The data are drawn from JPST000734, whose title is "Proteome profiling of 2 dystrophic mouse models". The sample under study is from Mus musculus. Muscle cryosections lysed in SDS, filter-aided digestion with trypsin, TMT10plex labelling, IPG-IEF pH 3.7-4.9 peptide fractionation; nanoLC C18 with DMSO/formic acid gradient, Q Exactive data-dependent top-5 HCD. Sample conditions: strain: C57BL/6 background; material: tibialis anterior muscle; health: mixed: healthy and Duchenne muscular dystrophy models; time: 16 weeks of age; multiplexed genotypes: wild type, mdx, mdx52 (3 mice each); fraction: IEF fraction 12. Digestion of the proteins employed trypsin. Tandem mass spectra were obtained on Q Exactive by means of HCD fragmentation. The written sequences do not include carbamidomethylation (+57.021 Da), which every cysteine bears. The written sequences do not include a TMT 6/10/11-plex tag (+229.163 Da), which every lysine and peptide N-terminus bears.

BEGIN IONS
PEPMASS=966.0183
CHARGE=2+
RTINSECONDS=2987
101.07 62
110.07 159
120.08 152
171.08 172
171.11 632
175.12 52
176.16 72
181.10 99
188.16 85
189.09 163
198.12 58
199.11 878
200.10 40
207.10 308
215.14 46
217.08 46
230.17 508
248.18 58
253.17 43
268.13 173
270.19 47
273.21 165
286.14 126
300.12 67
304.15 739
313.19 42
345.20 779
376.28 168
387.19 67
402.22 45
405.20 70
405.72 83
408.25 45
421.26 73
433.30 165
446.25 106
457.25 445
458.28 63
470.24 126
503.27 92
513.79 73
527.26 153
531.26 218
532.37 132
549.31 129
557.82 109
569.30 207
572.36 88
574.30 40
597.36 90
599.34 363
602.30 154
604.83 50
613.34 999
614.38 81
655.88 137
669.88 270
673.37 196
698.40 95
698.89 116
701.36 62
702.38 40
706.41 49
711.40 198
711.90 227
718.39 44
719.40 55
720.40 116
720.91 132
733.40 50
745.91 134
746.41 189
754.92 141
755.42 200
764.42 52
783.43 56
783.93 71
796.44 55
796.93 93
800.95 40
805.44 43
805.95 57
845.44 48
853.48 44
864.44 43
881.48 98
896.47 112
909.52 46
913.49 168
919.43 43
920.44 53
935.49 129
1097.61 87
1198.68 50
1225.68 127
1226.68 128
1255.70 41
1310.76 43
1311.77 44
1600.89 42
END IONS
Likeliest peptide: DIRPSDIAQITSTPTS [0.99]
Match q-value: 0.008; Neutral mass: 1930.022 Da; Specificity: one end was not made by the enzyme; Residues whose order the peaks leave open: P4-D6, I7-A8, T15-S16
Peak assignments: 613.34: b9 2+; 345.20: b1; 304.15: y3; 230.17: whole tag; 207.10: y2; 669.88: b10 2+; 711.90: b11-H2O 2+ 13C; 755.42: b12-H2O 2+ 13C; 711.40: b11-H2O 2+; 913.49: b6; 189.09: y2-H2O; 754.92: b12-H2O 2+; 720.91: b11 2+ 13C; 549.31: b8 2+; 1226.68: b9 13C; 1225.68: b9; 286.14: y3-H2O; 720.40: b11 2+; 896.47: b6-NH3; 597.36: b3-NH3; 1097.61: b8; 614.38: b3; 405.20: y4; 387.19: y4-H2O; 300.12: PSD internal; 458.28: b2; 101.07: imm(Q); 805.95: b13-H2O 2+ 13C; 805.44: b13-H2O 2+; 313.19: IAQ internal